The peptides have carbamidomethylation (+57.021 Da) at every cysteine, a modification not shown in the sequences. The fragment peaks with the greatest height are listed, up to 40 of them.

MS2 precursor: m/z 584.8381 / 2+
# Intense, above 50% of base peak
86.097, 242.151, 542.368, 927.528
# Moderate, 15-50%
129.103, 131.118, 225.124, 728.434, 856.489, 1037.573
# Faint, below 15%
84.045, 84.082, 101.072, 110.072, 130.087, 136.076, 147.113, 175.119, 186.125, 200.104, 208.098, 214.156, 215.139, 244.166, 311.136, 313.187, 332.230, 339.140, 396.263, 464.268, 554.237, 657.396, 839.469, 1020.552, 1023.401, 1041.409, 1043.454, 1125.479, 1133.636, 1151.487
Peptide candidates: {"LQAQADPLGKK": "99%"}
Backbone bonds with an ion: 7 of 10 | Order taken from the database: L1-Q2, P7-L8, G9-K10
Marked peaks: y(1) = 147.113, y(3) = 332.230, y(5) = 542.368, y(6) = 657.396, y(7) = 728.434, y(8) = 856.489, y(9) = 927.528, y(9)^2 = 464.268, b(2) = 242.151, b(3) = 313.187, y(1)-18 = 129.103, y(1)-17 = 130.087, y(8)-17 = 839.469, y(10)-18 = 1037.573, b(2)-17 = 225.124, a(2) = 214.156, int(GK) = 186.125, int(QA) = 200.104, int(PLGK) = 396.263, Imm-Q-17 = 84.045, Imm-K-17 = 84.082, Imm-L/I = 86.097, Imm-Q = 101.072

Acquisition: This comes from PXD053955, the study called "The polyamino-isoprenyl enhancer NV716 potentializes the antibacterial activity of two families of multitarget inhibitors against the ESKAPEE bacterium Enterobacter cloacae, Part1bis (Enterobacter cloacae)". Derived from Enterobacter cloacae. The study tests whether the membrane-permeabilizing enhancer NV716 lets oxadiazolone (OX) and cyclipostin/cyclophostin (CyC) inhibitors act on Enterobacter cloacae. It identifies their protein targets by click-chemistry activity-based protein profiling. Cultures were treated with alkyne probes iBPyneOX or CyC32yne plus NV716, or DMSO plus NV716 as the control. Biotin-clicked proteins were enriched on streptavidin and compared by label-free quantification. Sample details: strain: ATCC 23355; material: cell lysate; extract: streptavidin enrichment of click-labelled proteins. The sample was digested using trypsin. The measurements were made on Q Exactive Plus. The software merged each recognised isotope cluster into one peak at charge 1.